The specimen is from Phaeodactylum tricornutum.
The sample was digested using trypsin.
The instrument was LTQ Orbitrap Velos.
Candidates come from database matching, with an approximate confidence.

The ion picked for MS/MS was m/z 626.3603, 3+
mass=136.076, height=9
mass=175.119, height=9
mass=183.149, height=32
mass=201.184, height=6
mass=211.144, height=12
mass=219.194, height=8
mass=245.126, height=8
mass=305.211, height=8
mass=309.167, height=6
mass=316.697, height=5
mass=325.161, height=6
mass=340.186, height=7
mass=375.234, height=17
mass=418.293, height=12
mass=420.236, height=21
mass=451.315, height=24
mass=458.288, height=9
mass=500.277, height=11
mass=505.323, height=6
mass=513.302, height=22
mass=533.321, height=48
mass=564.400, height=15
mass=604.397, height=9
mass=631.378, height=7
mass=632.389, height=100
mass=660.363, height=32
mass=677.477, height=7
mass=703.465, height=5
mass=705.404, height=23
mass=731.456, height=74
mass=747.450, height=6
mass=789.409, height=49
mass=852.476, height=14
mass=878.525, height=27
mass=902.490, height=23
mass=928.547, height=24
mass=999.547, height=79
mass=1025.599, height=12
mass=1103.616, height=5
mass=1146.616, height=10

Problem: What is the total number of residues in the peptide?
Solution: The peptide is 14 residues long.

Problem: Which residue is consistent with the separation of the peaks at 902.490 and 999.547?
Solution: A difference of 97.057 is observed; it matches proline (P), residue mass 97.053.

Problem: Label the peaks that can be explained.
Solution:
175.119: y1
375.234: y3
660.363: y6
789.409: y7
902.490: y8
999.547: y9
500.277: y9²⁺
1146.616: y10
420.236: b1
533.321: b2
632.389: b3
731.456: b4
878.525: b5
245.126: y2-NH3
505.323: a2
604.397: a3
703.465: a4
183.149: int PI-CO
211.144: int PI
340.186: int PIE
305.211: whole tag

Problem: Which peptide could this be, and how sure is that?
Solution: [iTRAQ8plex]-DLVVFPIEGLDLSR
Match confidence: very strong, 99%

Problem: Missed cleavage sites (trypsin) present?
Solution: No missed cleavages.

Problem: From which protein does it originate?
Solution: ubiquitinyl hydrolase 1 (PTTT1_LOCUS15593, A0A8J9TA23), residues 68 to 81.